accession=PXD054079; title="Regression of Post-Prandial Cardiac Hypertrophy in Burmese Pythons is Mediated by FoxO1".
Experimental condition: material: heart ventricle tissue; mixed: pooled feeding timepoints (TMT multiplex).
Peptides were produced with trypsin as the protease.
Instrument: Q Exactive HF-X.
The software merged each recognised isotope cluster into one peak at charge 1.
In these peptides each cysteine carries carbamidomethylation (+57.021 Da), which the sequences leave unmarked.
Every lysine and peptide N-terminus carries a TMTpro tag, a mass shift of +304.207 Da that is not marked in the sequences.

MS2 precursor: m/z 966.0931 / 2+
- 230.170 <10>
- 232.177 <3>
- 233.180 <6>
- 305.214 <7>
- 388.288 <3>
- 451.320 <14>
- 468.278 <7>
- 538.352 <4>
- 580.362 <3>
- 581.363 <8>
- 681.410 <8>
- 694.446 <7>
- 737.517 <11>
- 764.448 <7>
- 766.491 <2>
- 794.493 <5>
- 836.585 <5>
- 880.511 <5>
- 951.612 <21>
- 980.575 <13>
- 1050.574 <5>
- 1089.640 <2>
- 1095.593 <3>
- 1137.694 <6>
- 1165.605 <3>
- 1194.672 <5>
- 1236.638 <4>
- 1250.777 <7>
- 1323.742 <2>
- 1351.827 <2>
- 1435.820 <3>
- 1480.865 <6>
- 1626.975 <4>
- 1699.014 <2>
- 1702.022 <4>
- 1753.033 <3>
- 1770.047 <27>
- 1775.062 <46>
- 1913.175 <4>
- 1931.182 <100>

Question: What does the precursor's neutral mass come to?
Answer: Using (m/z − 1.00728) × 2, the mass is 1930.172 Da.

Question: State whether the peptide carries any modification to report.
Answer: No, there is none to report.

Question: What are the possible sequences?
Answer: KVDWLTEK
Conf.: 0.99

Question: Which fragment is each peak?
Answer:
* 305.21 = cleaved tag
* 451.32 = y1+
* 580.36 = y2+
* 681.41 = y3+
* 737.52 = b1+
* 794.49 = y4+
* 836.59 = b2+
* 951.61 = b3+
* 980.58 = y5+
* 1095.59 = y6+
* 1137.69 = b4+
* 1194.67 = y7+
* 1250.78 = b5+
* 1351.83 = b6+
* 1480.87 = b7+
* 1931.18 = prec+